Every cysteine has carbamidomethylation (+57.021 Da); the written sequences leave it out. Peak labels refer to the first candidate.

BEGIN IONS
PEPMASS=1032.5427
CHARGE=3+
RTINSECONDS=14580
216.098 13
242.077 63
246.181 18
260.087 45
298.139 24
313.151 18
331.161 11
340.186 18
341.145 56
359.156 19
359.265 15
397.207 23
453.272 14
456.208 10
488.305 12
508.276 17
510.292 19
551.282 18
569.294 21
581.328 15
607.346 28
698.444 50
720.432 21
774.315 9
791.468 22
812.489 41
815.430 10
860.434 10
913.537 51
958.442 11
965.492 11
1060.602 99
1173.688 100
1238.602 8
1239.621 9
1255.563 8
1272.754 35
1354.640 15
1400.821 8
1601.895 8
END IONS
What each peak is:
y2 246.181
y3 359.265
y4 488.305
y6 698.444
y7 812.489
y8 913.537
y9 1060.602
y10 1173.688
y11 1272.754
y12 1400.821
y15 1601.895
b3 260.087
b4 359.156
b5 456.208
b6 569.294
b10 965.492
b3-H2O 242.077
b4-H2O 341.145
b6-H2O 551.282
a4 331.161
int SQ 216.098
int PAE 298.139
int TNP 313.151
int PLE 340.186
int PAEV 397.207
int PLEI 453.272
int PLPAE 508.276
int PAEVL 510.292
int PAEVLA 581.328
int PLPAEV 607.346
Candidate sequences:
1) DGSVPLPAEVLAGGCAGGSQVIFTNPLEIVK: 99%
Modifications: only the fixed ones
Elemental formula: C137H223N35O44S
Bonds covered: 16 of 30
Source protein: Electrogenic aspartate/glutamate antiporter SLC25A12, mitochondrial (SLC25A12, O75746)
Location: 421-451

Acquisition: The specimen is from Homo sapiens. Recorded for this sample: material: cell line; strain: OVSAHO. The digest was prepared with trypsin. How were the ions fragmented? By HCD.